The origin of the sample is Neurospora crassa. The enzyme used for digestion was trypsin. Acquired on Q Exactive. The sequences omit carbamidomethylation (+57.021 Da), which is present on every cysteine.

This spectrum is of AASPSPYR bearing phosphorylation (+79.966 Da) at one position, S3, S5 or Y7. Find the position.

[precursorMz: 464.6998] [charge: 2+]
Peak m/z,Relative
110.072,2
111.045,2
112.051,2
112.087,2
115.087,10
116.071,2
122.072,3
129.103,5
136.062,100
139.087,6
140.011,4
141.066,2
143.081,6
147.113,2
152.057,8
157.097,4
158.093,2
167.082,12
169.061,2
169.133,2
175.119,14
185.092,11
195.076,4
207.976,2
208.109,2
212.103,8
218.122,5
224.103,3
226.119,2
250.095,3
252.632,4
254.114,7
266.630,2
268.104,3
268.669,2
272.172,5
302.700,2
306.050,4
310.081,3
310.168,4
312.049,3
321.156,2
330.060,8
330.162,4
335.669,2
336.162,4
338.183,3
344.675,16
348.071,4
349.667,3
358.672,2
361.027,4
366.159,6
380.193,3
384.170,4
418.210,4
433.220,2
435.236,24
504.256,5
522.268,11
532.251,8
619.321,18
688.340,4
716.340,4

The modified residue is S3: AAS[+79.9663]PSPYR. The evidence from y5 2+ at 310.168, y4 at 522.268 and y5 at 619.321 fits S3 and not S5. When tested against y3 at 435.236, y4 at 522.268 and y5 at 619.321, the placement at S3 holds and the placement at Y7 does not.

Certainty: firm
Fragment annotation:
y3: 435.236
y5: 619.321
y6-H3PO4 2+: 344.675
y1: 175.119
y4: 522.268
a2: 115.087
b3-H3PO4: 212.103
b2: 143.081
y4-H2O: 504.256
y6-H3PO4: 688.340
y4-H2O 2+: 252.632
y3-NH3: 418.210
y5 2+: 310.168
y2: 338.183
b3: 310.081
y7-H3PO4 2+: 380.193
y2-NH3: 321.156
imm. R-NH3: 112.087
y1-NH3: 158.093